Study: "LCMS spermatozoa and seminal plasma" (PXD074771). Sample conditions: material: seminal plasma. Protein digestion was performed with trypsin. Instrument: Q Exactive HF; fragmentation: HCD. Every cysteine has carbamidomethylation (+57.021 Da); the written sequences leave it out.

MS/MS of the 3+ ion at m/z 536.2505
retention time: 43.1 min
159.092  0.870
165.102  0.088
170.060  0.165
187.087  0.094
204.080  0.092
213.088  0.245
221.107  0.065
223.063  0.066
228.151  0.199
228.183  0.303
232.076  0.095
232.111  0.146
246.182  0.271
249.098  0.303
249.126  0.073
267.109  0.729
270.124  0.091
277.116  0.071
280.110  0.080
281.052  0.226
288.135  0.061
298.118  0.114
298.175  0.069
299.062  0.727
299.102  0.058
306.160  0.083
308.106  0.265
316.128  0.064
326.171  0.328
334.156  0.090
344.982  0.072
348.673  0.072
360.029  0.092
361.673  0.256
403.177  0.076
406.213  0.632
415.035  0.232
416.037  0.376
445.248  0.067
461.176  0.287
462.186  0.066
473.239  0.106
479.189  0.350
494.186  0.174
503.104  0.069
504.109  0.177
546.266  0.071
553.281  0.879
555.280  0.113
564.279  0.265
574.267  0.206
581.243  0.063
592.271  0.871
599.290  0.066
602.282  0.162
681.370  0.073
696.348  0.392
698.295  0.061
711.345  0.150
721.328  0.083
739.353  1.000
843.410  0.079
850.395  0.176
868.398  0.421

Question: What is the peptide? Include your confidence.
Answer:
* EHPDLFEWFCVK [confident]

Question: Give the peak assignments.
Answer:
- imm W, 159.092
- internal-PD, 213.088
- y2, 246.182
- b2-H2O, 249.098
- internal-FE-CO, 249.126
- b2, 267.109
- internal-FE, 277.116
- internal-FC-CO, 280.110
- internal-EW-CO, 288.135
- internal-EW-H2O, 298.118
- internal-WF-CO, 306.160
- internal-FC, 308.106
- internal-EW, 316.128
- internal-PDL, 326.171
- internal-WF, 334.156
- y5-NH3 2+, 361.673
- y3, 406.213
- b4-H2O, 461.176
- internal-PDLF, 473.239
- b4, 479.189
- internal-WFC, 494.186
- y4, 553.281
- a5, 564.279
- b5-H2O, 574.267
- b5, 592.271
- internal-PDLFE, 602.282
- b6-H2O, 721.328
- y6-H2O, 850.395